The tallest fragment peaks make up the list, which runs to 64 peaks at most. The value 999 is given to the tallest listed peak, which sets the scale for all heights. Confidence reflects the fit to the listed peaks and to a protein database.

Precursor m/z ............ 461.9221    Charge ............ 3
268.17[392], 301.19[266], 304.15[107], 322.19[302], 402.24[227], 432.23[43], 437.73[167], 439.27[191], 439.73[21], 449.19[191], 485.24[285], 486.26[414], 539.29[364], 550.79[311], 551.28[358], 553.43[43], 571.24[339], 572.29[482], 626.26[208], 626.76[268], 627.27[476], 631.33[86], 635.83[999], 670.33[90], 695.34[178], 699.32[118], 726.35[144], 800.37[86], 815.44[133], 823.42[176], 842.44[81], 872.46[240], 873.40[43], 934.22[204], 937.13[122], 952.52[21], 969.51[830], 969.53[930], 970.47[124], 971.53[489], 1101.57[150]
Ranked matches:
1. IGIMPGYIHTPGK | 0.99
Share of listed intensity explained: 33%
Bond coverage: 8 of 12
Protein's organism: Chlamydomonas reinhardtii
Measured neutral mass: 1382.744 Da
Stretches of unproven order: G2-I3, Y7-I8, P11-K13
Ion assignments: 301.19 is y3+, 402.24 is y4+, 449.19 is internal MPGY, 539.29 is y5+, 550.79 is y10++, 635.83 is y12++, 815.44 is y7+, 872.46 is y8+, 969.51 is y9+

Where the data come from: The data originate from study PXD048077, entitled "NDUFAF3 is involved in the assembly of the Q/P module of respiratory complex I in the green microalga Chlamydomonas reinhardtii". Sample species: Chlamydomonas reinhardtii. Sample details: material: purified mitochondria; extract: immunoprecipitation eluate. Digest: trypsin. Instrument of acquisition: Q Exactive.